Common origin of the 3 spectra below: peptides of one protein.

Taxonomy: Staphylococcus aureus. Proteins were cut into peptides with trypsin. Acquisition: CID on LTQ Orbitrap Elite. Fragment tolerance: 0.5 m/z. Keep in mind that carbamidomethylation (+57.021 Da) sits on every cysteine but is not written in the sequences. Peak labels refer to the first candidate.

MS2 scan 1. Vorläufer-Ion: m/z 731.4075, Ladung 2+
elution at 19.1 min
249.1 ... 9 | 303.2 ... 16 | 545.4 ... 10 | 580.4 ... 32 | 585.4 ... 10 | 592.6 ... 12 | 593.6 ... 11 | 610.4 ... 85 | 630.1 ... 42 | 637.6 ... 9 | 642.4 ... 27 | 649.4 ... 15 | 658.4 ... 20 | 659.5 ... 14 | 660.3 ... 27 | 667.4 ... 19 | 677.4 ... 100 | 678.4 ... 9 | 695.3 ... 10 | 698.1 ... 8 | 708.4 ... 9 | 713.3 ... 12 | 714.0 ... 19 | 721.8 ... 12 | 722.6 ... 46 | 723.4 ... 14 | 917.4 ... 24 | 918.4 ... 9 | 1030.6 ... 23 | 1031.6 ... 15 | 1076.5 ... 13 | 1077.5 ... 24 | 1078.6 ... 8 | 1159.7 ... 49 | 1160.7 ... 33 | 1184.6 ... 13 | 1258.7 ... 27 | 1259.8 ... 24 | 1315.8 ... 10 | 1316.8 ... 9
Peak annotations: 303.2 (y3), 545.4 (y5), 659.5 (b5), 917.4 (b7), 1030.6 (b8), 1159.7 (b9), 580.4 (b9²⁺), 1258.7 (b10), 630.1 (b10²⁺), 1315.8 (b11), 642.4 (b5-NH3), 722.6 (p-H2O²⁺), 918.4 (b7+i), 1031.6 (b8+i), 1160.7 (b9+i), 1259.8 (b10+i), 1316.8 (b11+i)
Best hit: FKQVREEIEVGK [98%]

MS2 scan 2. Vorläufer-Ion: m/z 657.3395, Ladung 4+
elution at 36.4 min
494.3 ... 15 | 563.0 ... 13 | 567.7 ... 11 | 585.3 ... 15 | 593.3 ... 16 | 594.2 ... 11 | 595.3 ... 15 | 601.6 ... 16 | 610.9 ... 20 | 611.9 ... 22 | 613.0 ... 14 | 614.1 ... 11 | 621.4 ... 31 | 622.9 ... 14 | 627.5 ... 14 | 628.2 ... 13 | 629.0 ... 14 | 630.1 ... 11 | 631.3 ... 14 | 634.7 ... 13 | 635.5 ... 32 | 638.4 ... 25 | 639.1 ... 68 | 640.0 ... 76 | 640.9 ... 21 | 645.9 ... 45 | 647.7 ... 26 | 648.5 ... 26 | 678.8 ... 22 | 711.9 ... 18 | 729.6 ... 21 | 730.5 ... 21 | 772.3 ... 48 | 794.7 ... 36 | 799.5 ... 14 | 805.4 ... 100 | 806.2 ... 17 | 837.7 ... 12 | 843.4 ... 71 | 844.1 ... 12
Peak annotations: 494.3 (y4), 593.3 (y5), 794.7 (y13²⁺), 772.3 (y19³⁺), 805.4 (y20³⁺), 843.4 (y21³⁺), 645.9 (b16³⁺)
Best hit: VNVERAQEIEQETRHDVVAFTR [99%]

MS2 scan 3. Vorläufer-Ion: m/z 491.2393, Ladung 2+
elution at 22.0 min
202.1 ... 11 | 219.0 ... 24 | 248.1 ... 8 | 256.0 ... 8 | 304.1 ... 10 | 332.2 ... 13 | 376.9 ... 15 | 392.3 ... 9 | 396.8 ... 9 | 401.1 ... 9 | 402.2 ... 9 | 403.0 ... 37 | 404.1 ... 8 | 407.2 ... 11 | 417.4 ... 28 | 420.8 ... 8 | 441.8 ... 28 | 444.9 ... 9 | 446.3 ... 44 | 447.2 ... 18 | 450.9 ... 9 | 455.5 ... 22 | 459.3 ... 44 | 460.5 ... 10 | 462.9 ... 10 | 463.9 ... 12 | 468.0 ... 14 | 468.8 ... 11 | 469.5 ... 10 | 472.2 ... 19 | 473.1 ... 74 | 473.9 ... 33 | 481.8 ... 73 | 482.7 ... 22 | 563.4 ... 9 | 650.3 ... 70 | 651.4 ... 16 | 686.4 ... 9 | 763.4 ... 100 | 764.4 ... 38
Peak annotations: 248.1 (y2), 563.4 (y4), 650.3 (y5), 763.4 (y6), 219.0 (b2), 332.2 (b3), 401.1 (b4-H2O), 304.1 (a3), 481.8 (p-H2O²⁺), 651.4 (y5+i), 764.4 (y6+i)
Best hit: AM[Oxidation]ISWETK [99%]

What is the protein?
Adenylosuccinate lyase (purB, Q99SX9).

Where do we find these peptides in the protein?
VNVERAQEIEQETRHDVVAFTR (54-75), FKQVREEIEVGK (168-179), AMISWETK (379-386).

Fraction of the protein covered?
The peptides include 42 of the 431 residues of the protein (10%).